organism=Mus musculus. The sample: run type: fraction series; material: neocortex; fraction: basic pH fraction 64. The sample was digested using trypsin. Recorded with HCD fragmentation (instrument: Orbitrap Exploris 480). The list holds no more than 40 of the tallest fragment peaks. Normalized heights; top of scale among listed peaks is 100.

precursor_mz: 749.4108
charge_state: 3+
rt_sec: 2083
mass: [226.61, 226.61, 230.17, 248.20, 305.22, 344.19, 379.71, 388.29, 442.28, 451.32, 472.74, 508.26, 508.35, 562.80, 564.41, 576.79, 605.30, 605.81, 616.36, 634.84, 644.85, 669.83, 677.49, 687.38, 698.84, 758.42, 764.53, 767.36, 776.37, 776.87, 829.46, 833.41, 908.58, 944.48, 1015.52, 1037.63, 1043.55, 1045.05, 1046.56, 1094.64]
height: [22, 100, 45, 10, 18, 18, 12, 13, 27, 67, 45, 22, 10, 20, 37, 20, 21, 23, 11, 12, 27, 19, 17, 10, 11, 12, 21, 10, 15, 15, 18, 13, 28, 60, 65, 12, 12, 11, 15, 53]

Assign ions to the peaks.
[(451.32, "y1 +K[TMTpro]"), (564.41, "y2 +L"), (677.49, "y3 +L"), (764.53, "y4 +S"), (908.58, "y6 +GS"), (1037.63, "y7 +E"), (1094.64, "y8 +G"), (616.36, "y9++ +H"), (442.28, "b1 +[TMTpro]-H"), (687.38, "b4 +SSA"), (344.19, "b4++"), (758.42, "b5 +A"), (379.71, "b5++"), (829.46, "b6 +A"), (944.48, "b7 +D"), (472.74, "b7++"), (1015.52, "b8 +A"), (508.26, "b8++"), (576.79, "b9++ +H"), (605.30, "b10++ +G"), (669.83, "b11++ +E"), (776.37, "b14-H2O++"), (305.22, "intact tag"), (605.81, "b10++ M+1"), (776.87, "b14-H2O++ M+1")]

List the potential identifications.
#1 [TMTpro]-HSSAAADAHGEGSSLLK[TMTpro] (99%)

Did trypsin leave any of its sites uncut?
No missed sites.

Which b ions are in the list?
b1, b4, b5, b6, b7, b8, b9, b10 and b11.